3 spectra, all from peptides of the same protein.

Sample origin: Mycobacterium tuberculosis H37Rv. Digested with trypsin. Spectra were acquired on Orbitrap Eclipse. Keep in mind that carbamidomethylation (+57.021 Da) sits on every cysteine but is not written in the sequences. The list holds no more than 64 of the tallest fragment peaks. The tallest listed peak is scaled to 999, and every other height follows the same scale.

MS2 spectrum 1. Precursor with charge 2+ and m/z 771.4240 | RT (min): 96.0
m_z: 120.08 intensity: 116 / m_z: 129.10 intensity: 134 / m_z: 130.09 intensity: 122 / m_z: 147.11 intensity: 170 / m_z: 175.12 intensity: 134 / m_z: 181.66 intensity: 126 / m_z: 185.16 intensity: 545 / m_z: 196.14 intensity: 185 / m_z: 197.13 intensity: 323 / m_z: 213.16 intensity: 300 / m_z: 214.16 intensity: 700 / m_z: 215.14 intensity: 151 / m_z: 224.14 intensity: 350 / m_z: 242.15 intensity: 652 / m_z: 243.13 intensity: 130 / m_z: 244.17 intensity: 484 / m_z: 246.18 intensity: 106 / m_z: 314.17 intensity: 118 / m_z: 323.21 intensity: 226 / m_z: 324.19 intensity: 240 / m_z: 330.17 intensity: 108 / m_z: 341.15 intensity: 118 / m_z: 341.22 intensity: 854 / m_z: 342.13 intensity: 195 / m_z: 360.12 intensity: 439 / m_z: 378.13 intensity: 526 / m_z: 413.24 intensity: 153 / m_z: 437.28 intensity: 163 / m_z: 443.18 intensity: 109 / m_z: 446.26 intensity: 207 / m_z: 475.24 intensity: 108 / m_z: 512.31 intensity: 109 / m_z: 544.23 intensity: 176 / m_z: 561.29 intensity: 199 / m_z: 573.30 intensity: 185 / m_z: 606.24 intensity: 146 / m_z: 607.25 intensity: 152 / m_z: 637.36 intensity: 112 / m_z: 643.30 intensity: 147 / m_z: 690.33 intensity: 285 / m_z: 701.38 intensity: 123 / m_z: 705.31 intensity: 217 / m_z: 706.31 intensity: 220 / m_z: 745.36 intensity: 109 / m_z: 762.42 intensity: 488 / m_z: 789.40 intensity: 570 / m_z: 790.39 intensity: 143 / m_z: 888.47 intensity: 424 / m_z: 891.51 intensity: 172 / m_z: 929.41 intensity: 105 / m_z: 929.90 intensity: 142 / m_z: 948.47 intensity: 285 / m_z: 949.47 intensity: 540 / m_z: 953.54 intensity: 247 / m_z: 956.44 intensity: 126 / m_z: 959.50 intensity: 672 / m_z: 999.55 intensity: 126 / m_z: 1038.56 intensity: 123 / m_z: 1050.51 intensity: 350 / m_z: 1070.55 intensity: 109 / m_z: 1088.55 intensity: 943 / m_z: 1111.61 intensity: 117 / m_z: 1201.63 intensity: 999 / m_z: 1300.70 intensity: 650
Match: QLVIEAVVEDEAVK 0.99
Annotated peaks: 129.10 is y1-H2O | 130.09 is y1-NH3 | 147.11 is y1 | 185.16 is int LV-CO | 213.16 is int LV | 214.16 is a2 | 215.14 is int IE-CO | 224.14 is b2-H2O | 242.15 is b2 | 243.13 is int IE | 246.18 is y2 | 314.17 is int IEA | 323.21 is b3-H2O | 324.19 is b3-NH3 | 341.22 is b3 | 413.24 is int VIEA | 437.28 is b4-NH3 | 446.26 is y4 | 561.29 is y5 | 690.33 is y6 | 762.42 is prec-H2O 2+ | 789.40 is y7 | 888.47 is y8 | 959.50 is y9 | 1070.55 is y10-H2O | 1088.55 is y10 | 1201.63 is y11 | 1300.70 is y12

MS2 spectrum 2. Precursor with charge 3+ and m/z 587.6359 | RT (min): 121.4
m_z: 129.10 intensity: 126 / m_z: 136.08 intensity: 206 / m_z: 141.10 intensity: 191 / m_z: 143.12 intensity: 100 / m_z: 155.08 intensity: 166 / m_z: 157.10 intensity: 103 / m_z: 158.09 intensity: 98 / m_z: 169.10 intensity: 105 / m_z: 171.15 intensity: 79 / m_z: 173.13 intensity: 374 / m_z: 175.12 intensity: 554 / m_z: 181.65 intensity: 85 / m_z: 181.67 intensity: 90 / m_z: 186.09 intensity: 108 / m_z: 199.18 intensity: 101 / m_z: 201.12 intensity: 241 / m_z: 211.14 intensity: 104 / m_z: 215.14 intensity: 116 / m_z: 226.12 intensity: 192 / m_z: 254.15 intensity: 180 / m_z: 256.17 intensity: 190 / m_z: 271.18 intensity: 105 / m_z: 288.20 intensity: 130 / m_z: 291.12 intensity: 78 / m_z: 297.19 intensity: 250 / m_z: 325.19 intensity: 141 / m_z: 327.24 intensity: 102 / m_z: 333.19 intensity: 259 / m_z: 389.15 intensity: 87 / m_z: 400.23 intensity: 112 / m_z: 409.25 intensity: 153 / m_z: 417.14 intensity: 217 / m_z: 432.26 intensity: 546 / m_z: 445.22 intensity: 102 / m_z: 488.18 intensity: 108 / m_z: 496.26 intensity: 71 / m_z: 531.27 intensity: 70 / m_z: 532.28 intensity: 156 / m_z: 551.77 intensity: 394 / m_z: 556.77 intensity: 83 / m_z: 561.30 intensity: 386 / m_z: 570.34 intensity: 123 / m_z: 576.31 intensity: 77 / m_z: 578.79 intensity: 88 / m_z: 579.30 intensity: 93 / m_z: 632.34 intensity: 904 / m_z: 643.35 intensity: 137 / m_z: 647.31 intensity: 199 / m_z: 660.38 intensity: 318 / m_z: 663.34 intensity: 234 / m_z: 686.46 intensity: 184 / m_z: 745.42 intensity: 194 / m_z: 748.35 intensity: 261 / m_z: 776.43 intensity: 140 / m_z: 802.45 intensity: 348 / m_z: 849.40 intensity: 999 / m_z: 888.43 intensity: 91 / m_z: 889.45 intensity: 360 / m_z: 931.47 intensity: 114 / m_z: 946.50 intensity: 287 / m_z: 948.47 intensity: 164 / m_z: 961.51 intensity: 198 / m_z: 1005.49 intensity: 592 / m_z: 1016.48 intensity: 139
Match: VGVVGAGQM(ox)GSGIAEVSAR 0.99
Annotated peaks: 129.10 is a2 | 157.10 is b2 | 158.09 is y1-NH3 | 175.12 is y1 | 186.09 is int GAG | 256.17 is b3 | 333.19 is y3 | 432.26 is y4 | 561.30 is y5 | 632.34 is y6 | 745.42 is y7 | 802.45 is y8 | 946.50 is y10 | 1016.48 is b12
Another precursor seems to contribute: LTGQLSSVASGR/2 at m/z 588.32, with 215.14 is b2 | 576.31 is y6 | 663.34 is y7 | 776.43 is y8 | 961.51 is y10

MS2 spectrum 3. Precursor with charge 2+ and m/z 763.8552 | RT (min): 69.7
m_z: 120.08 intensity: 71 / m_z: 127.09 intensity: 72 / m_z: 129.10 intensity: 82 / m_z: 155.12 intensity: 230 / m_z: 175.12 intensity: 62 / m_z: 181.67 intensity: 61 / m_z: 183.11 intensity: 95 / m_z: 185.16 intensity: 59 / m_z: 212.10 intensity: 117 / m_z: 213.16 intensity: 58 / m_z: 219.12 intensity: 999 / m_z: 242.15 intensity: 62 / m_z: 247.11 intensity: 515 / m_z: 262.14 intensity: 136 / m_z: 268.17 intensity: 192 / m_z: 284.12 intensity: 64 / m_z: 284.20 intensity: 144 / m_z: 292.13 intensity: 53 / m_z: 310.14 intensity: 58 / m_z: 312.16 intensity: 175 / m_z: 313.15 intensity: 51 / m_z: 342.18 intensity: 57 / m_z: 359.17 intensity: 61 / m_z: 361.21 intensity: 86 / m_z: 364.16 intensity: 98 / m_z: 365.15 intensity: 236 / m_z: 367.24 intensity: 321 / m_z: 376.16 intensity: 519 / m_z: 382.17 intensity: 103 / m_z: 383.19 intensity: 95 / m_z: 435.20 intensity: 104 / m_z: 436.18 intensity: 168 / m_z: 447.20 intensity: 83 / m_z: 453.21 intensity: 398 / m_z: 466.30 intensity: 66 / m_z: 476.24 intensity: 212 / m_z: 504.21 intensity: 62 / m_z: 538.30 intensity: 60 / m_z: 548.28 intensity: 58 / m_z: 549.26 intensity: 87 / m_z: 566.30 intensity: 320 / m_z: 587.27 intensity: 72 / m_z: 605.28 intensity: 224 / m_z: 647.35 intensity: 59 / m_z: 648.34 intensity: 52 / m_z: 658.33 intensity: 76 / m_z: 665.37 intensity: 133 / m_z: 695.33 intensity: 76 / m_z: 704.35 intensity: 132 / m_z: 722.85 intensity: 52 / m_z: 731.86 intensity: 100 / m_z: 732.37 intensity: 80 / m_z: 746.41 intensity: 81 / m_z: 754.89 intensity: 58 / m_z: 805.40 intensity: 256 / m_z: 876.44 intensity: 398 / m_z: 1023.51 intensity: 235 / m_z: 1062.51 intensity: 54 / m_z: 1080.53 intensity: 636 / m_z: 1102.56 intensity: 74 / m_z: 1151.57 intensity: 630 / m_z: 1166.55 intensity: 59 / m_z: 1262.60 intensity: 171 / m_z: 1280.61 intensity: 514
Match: M(ox)VEAGFATVEDVDK 0.99
Annotated peaks: 120.08 is F immonium | 129.10 is y1-H2O | 183.11 is b2-CH4SO | 219.12 is a2 | 247.11 is b2 | 262.14 is y2 | 312.16 is b3-CH4SO | 361.21 is y3 | 376.16 is b3 | 383.19 is b4-CH4SO | 447.20 is b4 | 476.24 is y4 | 504.21 is b5 | 587.27 is y5-H2O | 605.28 is y5 | 658.33 is b7-CH4SO | 704.35 is y6 | 731.86 is prec-CH4SO 2+ | 805.40 is y7 | 876.44 is y8 | 1023.51 is y9 | 1062.51 is y10-H2O | 1080.53 is y10 | 1151.57 is y11 | 1262.60 is y12-H2O | 1280.61 is y12

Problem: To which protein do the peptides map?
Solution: 3-hydroxybutyryl-CoA dehydrogenase (fadB2, P9WNP7).

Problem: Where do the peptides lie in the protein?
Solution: VGVVGAGQMGSGIAEVSAR (8-26), QLVIEAVVEDEAVK (86-99), MVEAGFATVEDVDK (207-220).

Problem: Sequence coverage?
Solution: 47 of 286 residues covered (16%).